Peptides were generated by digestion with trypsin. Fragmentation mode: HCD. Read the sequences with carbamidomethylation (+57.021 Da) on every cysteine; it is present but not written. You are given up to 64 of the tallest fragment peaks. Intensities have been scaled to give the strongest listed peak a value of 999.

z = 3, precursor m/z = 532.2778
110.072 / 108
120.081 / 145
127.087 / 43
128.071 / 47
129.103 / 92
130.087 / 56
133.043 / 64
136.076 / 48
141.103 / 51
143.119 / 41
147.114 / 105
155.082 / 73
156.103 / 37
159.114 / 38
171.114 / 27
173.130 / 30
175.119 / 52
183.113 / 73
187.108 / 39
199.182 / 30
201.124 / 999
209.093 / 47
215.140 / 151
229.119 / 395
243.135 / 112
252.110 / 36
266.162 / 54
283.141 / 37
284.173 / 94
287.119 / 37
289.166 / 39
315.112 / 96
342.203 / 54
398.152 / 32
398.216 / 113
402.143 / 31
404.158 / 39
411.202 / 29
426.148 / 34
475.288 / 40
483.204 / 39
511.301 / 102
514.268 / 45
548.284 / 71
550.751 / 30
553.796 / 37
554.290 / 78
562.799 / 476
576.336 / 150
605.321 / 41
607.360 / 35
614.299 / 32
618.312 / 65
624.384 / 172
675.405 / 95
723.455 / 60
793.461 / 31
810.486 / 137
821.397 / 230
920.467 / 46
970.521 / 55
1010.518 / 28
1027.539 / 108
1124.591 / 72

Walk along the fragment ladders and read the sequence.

A neutral mass of 1593.812 Da follows from the precursor at m/z 532.2778 with charge 3+.

For the y series, read from the C-terminus and start from water plus a proton (19.018):
y1 147.114: +128.096 = K
y2 284.173: +137.059 = H
y3 398.216: +114.043 = N
y4 511.301: +113.085 = L/I
y5 624.384: +113.083 = L/I
y6 723.455: +99.071 = V
y7 810.486: +87.031 = S
y8 970.521: +160.035 = C(+57.02)
y9 1027.539: +57.018 = G
y10 1124.591: +97.052 = P
The whole peptide (MH+) lies 470.23 above the last y ion, matching an unassigned stretch

b ladder, starting at 1.007 for a proton, read from the N-terminus:
b2 229.119: +228.112 = a gap consistent with D + L/I, or E + V, or M + P
b3 342.203: +113.084 = L/I

From b 342.203, y 1124.591 and the neutral mass: 129.03 = E

Result: <gap 228.112>LEPGCSVLLNHK, incomplete where a mass is shown. Leu and Ile weigh the same, so both are written L.

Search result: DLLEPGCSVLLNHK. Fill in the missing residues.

DL weighs 228.111, for the gap of 228.112.
Calculated mass 1593.818 Da; observed 1593.812 Da.

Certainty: secure
Peak annotations: a2 (201.124), y10++ (562.799), b2 (229.119), y5 (624.384), int LE-CO (215.140), y7 (810.486), y3 (398.216), int LE (243.135), H immonium (110.072), y9 (1027.539), y1 (147.114), y4 (511.301), int PGC (315.112), y2 (284.173), y1-H2O (129.103), y10-NH3++ (554.290), int PG (155.082), y10 (1124.591), y11-H2O++ (618.312), C(cam) immonium (133.043), y6 (723.455), y1-NH3 (130.087), y8 (970.521), b3 (342.203), y2-H2O (266.162), y9++ (514.268), int PG-CO (127.087), int SV (187.108), int GCSV (404.158), int SV-CO (159.114), y10-H2O++ (553.796), int NH (252.110), y5-NH3 (607.360), int PGCSVL (614.299), y7-NH3 (793.461), int PGCS (402.143), y9-NH3 (1010.518)